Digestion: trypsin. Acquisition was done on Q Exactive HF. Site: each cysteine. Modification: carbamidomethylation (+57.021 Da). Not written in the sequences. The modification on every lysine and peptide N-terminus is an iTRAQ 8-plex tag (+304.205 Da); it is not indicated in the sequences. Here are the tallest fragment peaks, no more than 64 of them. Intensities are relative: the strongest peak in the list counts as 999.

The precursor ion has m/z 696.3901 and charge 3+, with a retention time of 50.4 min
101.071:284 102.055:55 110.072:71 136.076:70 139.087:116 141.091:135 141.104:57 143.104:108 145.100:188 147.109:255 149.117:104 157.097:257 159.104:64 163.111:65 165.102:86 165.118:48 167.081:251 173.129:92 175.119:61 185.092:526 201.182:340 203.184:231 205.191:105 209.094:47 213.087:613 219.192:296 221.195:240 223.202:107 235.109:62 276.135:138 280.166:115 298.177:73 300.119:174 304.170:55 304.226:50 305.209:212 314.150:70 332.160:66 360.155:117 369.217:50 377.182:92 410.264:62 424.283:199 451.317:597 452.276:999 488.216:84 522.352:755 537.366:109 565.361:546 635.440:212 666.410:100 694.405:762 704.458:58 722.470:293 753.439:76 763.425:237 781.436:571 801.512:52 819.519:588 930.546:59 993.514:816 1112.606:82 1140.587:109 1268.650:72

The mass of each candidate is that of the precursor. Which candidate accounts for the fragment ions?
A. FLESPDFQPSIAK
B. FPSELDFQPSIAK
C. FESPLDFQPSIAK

Select A (FLESPDFQPSIAK).

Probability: 99%
Fragment ions:
  452.276 b1
  993.514 b6
  694.405 b3
  522.352 y2
  213.087 int(PD)
  451.317 y1
  819.519 y5
  781.436 b4
  565.361 b2
  185.092 int(SP)
  722.470 y4
  101.071 imm. Q
  157.097 int(SP-CO)
  167.081 int(SP-H2O)
  763.425 b4-H2O
  305.209 whole tag
  635.440 y3
  424.283 a1
  300.119 int(SPD)
  276.135 int(FQ)
  360.155 int(PDF)
  280.166 int(PSI-H2O)
  537.366 a2
  1140.587 b7
  666.410 a3
  753.439 a4
  298.177 int(PSI)
  1268.650 b8
  410.264 y5^2
  930.546 y6-NH3
  704.458 y4-H2O
  102.055 imm. E
  801.512 y5-H2O